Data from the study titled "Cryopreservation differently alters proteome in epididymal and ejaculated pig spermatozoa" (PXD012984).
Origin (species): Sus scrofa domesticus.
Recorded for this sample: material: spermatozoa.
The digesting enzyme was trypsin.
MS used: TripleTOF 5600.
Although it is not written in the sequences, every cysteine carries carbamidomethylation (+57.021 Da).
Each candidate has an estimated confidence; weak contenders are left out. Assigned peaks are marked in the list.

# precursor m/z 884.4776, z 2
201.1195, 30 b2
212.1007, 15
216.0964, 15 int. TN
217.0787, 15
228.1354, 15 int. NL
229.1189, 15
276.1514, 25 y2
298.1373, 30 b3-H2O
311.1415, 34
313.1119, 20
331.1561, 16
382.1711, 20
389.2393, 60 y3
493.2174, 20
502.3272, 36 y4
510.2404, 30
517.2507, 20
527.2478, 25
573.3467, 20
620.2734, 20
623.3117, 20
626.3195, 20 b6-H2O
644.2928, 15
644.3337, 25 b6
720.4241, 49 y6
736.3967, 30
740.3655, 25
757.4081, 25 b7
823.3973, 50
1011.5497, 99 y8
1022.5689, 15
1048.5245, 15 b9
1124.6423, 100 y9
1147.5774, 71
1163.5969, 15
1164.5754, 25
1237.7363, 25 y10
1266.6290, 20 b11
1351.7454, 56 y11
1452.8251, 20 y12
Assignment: VTDTNLLQYFAIIEK
ID confidence: 99%
Close rivals: none in contention
PTMs: none; Chemical formula: C82H130N18O25; Calculated monoisotopic mass: 1766.9455 Da; Matched intensity: 55%; Bond coverage: 10 of 14; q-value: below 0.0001; Taxon: Sus scrofa; Observed mass: 1766.941 Da; Residues the ladder does not order: V1-T2, Q8-Y9, F10-A11, E14-K15